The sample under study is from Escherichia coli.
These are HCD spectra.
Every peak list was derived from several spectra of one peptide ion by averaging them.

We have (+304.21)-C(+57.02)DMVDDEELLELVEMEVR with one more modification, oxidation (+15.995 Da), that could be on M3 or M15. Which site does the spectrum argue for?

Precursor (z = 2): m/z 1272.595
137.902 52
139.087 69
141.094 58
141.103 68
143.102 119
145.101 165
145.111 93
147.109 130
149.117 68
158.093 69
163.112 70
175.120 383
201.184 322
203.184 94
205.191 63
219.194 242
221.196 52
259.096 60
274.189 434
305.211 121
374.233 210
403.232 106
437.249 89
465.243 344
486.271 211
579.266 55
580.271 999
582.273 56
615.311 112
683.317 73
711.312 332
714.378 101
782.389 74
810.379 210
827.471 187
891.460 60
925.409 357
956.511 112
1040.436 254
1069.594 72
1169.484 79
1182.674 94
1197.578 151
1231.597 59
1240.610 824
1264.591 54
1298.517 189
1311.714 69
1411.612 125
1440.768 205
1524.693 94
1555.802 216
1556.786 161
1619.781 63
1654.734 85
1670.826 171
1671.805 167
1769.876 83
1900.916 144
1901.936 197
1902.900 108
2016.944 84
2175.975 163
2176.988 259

Compatible with b3 at 711.312, b4 at 810.379 and b5 at 925.409: M15. Not compatible: M3. (+304.21)-C(+57.02)DMVDDEELLELVEM(+15.99)EVR, modified at M15.

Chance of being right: 0.99
Peak labels: y1-17 158.093; y1 175.120; int(EE) 259.096; y2 274.189; whole tag 305.211; y3 403.232; a1 437.249; b1 465.243; y4-64 486.271; b2 580.271; y5-64 615.311; a3 683.317; b3 711.312; y6-64 714.378; a4 782.389; b4 810.379; y7-64 827.471; y7 891.460; b5 925.409; y8-64 956.511; b6 1040.436; y9-64 1069.594; b7 1169.484; y10-64 1182.674; prec-64(2+) 1240.610; b8 1298.517; y11-64 1311.714; b9 1411.612; y12-64 1440.768; b10 1524.693; y13-64 1555.802; y13-64 M+1 1556.786; y13 1619.781; y14-64 1670.826; y14-64 M+1 1671.805; y15-64 1769.876; y16-64 1900.916; y16-64 M+1 1901.936